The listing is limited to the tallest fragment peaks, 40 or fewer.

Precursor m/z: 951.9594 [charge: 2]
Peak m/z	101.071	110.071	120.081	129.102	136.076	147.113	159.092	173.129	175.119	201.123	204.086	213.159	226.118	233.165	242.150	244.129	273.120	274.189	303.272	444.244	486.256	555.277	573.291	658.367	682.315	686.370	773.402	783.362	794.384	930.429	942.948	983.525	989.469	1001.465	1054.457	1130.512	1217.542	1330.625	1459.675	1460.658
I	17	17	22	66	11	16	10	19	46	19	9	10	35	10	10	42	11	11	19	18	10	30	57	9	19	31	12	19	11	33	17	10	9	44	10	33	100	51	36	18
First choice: SLDKEISEAFTSTGFDR
Reliability: very high
Chemical formula: C82H127N21O31; Theoretical neutral mass: 1901.9007 Da; Matched intensity: 69%; Bonds covered: 11 of 16; Taxon: Homo sapiens; Precursor neutral mass: 1901.904 Da
What each peak is:
ion	m/z
y1	175.119
y6	682.315
y7	783.362
y8	930.429
y9	1001.465
y10	1130.512
y11	1217.542
y12	1330.625
y13	1459.675
y14²⁺	794.384
b2	201.123
b4	444.244
b5	573.291
b6	686.370
b7	773.402
y2-NH3	273.120
b5-H2O	555.277
a2	173.129
prec-H2O²⁺	942.948
int DK	244.129
int LDKE	486.256
immonium F	120.081

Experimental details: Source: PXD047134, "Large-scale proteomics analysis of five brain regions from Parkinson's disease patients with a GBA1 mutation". The sample under study is from Homo sapiens. Cleavage enzyme: trypsin. Instrument: Q Exactive HF (fragmentation by HCD).